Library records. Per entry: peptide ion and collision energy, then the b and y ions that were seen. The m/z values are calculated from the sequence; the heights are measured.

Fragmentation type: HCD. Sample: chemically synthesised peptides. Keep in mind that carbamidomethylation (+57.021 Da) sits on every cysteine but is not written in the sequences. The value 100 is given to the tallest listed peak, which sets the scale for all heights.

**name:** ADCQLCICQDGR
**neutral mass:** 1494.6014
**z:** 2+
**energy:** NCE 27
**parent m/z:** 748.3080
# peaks
175.119: 2 <y1>
187.071: 5 <b2>
232.140: 16 <y2>
347.102: 16 <b3>
347.167: 12 <y3>
454.689: 1 <y7++>
475.161: 16 <b4>
475.226: 12 <y4>
575.261: 2 <y9++>
588.245: 22 <b5>
635.257: 57 <y5>
655.276: 19 <y10++>
712.789: 1 <y11++>
748.341: 47 <y6>
861.359: 6 <b7>
908.371: 100 <y7>
1021.455: 53 <y8>
1149.514: 20 <y9>
1309.545: 2 <y10>
END

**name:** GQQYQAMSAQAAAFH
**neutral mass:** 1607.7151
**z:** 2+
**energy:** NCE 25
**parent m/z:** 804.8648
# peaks
156.077: 64 <y1>
186.087: 29 <b2>
314.146: 68 <b3>
374.182: 25 <y3>
445.219: 24 <y4>
477.209: 25 <b4>
516.257: 23 <y5>
644.315: 25 <y6>
676.305: 18 <b6>
712.325: 21 <y13++>
715.352: 30 <y7>
776.354: 38 <y14++>
802.384: 75 <y8>
807.345: 18 <b7>
933.425: 76 <y9>
1004.462: 100 <y10>
1132.520: 49 <y11>
1295.584: 68 <y12>
1306.584: 14 <b13>
END

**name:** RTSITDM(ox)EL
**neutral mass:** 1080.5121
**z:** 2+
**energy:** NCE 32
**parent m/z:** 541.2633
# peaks
132.102: 21 <y1>
258.156: 2 <b2>
261.145: 2 <y2>
280.164: 1 <b5++>
337.677: 2 <b6++>
345.188: 7 <b3>
408.180: 6 <y3>
411.195: 5 <b7++>
458.272: 33 <b4>
559.320: 25 <b5>
674.347: 100 <b6>
821.382: 39 <b7>
950.425: 33 <b8>
END

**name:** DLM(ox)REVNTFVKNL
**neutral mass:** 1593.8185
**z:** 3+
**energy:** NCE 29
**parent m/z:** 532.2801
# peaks
132.102: 38 <y1>
229.118: 70 <b2>
246.145: 22 <y2>
266.631: 3 <b4++>
310.692: 14 <y5++>
331.152: 38 <b5++>
361.216: 8 <y6++>
374.240: 73 <y3>
376.154: 11 <b3>
380.687: 16 <b6++>
418.237: 3 <y7++>
437.708: 22 <b7++>
473.308: 100 <y4>
488.232: 41 <b8++>
610.343: 14 <y10++>
620.377: 65 <y5>
661.297: 59 <b5>
675.348: 35 <b11++>
721.424: 35 <y6>
732.369: 27 <b12++>
760.366: 57 <b6>
835.467: 30 <y7>
874.409: 35 <b7>
975.456: 19 <b8>
1122.525: 3 <b9>
1221.593: 5 <b10>
END